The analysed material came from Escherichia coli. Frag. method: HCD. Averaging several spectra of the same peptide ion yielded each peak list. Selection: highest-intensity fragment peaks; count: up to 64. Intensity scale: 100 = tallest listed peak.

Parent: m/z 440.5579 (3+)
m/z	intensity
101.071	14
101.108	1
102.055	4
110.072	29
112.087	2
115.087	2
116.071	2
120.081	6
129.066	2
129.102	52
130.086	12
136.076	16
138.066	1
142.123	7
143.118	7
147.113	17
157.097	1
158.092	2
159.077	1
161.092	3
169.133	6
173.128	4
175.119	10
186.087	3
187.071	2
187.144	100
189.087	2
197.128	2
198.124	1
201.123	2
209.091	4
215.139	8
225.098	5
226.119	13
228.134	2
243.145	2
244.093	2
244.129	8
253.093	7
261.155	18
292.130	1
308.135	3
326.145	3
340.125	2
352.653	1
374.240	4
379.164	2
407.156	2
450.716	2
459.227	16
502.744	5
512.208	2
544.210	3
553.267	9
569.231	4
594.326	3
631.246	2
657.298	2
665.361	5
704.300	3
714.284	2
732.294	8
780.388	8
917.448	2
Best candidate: TITSHDAGYINK
Confidence in the match: 99%
Molecular formula: C57H90N16O20
Cleavages seen: 9 of 11
Source protein: Formate acetyltransferase 1 (pflB, P09373)
Taxon: Escherichia coli
Order taken from the database: T1-I2, G8-Y9
Annotation:
- 101.071: internal AG-CO
- 101.108: K immonium
- 110.072: H immonium
- 129.066: internal AG
- 129.102: y1-H2O
- 130.086: y1-NH3
- 136.076: Y immonium
- 147.113: y1
- 159.077: internal DA-CO
- 161.092: internal TS-CO
- 187.071: internal DA
- 187.144: a2
- 189.087: internal TS
- 197.128: b2-H2O
- 215.139: b2
- 225.098: internal SH
- 228.134: internal IN
- 243.145: y2-H2O
- 244.093: internal DAG
- 244.129: y2-NH3
- 253.093: internal HD
- 261.155: y2
- 292.130: internal AGY
- 308.135: internal TSH-H2O
- 326.145: internal TSH
- 340.125: internal SHD
- 374.240: y3
- 407.156: internal DAGY
- 450.716: y8-NH3^2
- 459.227: y8^2
- 502.744: y9^2
- 553.267: y10^2
- 594.326: y5
- 665.361: y6
- 780.388: y7
- 917.448: y8